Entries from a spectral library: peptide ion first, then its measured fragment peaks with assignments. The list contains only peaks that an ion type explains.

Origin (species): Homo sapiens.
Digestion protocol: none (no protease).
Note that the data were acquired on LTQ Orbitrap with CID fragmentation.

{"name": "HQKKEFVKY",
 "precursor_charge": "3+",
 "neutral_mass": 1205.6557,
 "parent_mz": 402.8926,
 "mz": [897.491, 685.354, 667.343, 556.312, 535.807, 535.305, 526.794, 526.299, 513.295, 504.784, 504.284, 471.275, 449.250, 407.228, 394.219, 326.181, 317.176, 310.175, 266.124, 261.660, 249.097, 248.114, 182.081, 136.075],
 "intensity": [17, 13, 5, 18, 7, 7, 27, 18, 100, 18, 5, 9, 41, 10, 11, 13, 13, 16, 27, 31, 16, 9, 44, 51],
 "assignment": ["b7", "y5", "y5-H2O", "y4", "y8++ isotope", "y8++", "y8-NH3++", "y8-H2O++", "b8++", "b8-NH3++", "int KEFV", "y7++", "b7++", "y6++", "b3", "b5++", "b5-H2O++", "y2", "b2", "b4++", "b2-NH3", "b2-H2O", "y1", "Y immonium"]}
Est. probability: 99%

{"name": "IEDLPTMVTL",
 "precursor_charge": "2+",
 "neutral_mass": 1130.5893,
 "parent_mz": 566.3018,
 "mz": [1000.498, 899.454, 881.443, 800.386, 669.345, 661.359, 557.298, 471.245, 463.258, 443.250, 358.161, 332.218, 243.133, 233.150, 201.123],
 "intensity": [14, 68, 5, 33, 4, 100, 28, 72, 4, 11, 8, 18, 4, 26, 4],
 "assignment": ["b9", "b8", "b8-H2O", "b7", "b6", "y6", "precursor-H2O++", "b4", "y4", "a4", "b3", "y3", "b2", "y2", "int VT"]}
Est. probability: 99%

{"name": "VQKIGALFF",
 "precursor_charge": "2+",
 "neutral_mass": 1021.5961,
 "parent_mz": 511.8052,
 "mz": [923.535, 857.523, 795.474, 710.456, 667.381, 597.372, 526.335, 503.293, 469.312, 462.269, 429.265, 356.227, 313.154, 228.134, 211.107, 166.086],
 "intensity": [5, 17, 100, 23, 20, 6, 5, 12, 10, 8, 11, 8, 18, 21, 9, 5],
 "assignment": ["y8", "b8", "y7", "b7", "y6", "b6", "b5", "precursor-NH3++", "b4", "y8++", "b8++", "b3", "y2", "b2", "b2-NH3", "y1"]}
Est. probability: 99%

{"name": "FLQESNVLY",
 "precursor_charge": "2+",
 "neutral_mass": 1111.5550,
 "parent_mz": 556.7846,
 "mz": [931.488, 914.461, 913.480, 818.404, 801.377, 724.353, 719.336, 605.294, 595.314, 548.273, 547.780, 518.260, 508.276, 394.233, 389.219, 295.165, 182.081],
 "intensity": [100, 14, 2, 41, 4, 5, 10, 7, 5, 15, 14, 8, 6, 8, 3, 16, 22],
 "assignment": ["b8", "b8-NH3", "b8-H2O", "b7", "b7-NH3", "y6", "b6", "b5", "y5", "precursor-NH3++", "precursor-H2O++", "b4", "y4", "y3", "b3", "y2", "y1"]}
Est. probability: 99%

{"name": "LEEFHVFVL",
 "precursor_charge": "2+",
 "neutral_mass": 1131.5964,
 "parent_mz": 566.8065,
 "mz": [1001.506, 902.439, 890.476, 761.433, 755.371, 656.309, 614.368, 501.256, 492.251, 243.133, 231.170],
 "intensity": [100, 61, 41, 9, 21, 21, 15, 77, 11, 14, 15],
 "assignment": ["b8", "b7", "y7", "y6", "b6", "b5", "y5", "b8++", "b8-H2O++", "b2", "y2"]}
Est. probability: 99%

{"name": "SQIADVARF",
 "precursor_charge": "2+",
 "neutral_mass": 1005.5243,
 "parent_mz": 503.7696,
 "mz": [841.454, 791.440, 685.352, 678.358, 667.341, 614.314, 607.321, 596.304, 515.247, 495.256, 494.768, 492.295, 421.229, 412.716, 412.221, 400.219, 393.225, 383.192, 382.208, 329.182, 322.187, 312.156, 216.098, 199.071, 198.088, 166.086],
 "intensity": [21, 100, 9, 80, 2, 10, 31, 3, 6, 9, 5, 11, 59, 5, 2, 12, 17, 3, 1, 29, 12, 1, 50, 3, 2, 9],
 "assignment": ["b8", "y7", "b7", "y6", "b7-H2O", "b6", "y5", "b6-H2O", "b5", "precursor-NH3++", "precursor-H2O++", "y4", "b8++", "b8-NH3++", "b8-H2O++", "b4", "y3", "b4-NH3", "b4-H2O", "b3", "y2", "b3-NH3", "b2", "b2-NH3", "b2-H2O", "y1"]}
Est. probability: 99%